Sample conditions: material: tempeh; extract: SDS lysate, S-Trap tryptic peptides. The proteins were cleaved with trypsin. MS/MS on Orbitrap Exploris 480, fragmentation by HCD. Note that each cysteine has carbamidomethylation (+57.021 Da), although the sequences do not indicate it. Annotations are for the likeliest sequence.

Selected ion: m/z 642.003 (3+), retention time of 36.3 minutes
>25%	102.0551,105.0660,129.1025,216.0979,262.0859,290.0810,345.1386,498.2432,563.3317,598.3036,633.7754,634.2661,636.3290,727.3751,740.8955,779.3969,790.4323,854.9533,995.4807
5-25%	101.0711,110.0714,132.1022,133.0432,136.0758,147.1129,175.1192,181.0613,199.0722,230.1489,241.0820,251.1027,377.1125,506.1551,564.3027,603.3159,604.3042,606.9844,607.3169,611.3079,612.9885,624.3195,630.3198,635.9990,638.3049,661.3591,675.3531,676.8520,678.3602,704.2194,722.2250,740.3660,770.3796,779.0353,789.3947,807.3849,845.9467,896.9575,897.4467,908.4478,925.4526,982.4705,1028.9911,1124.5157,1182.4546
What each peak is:
132.1022	y1
603.3159	y5
740.3660	y6
925.4526	y8
982.4705	y9
676.8520	y12²⁺
740.8955	y13²⁺
790.4323	y14²⁺
854.9533	y15²⁺
612.9885	y16³⁺
216.0979	b2
345.1386	b3
661.3591	b12²⁺
896.9575	b16²⁺
845.9467	y15-H2O²⁺
199.0722	b2-NH3
635.9990	precursor-H2O³⁺
636.3290	precursor-NH3³⁺
101.0711	imm. Q
102.0551	imm. E
110.0714	imm. H
Sequence: SQEVKEKLGGQHRDAEL 99%
Modifications: none
Elemental formula: C80H134N26O29
Explained intensity: 35%
Backbone bonds with an ion: 10 of 16
Residues the ladder does not order: E6-L8, G10-Q11, R13-E16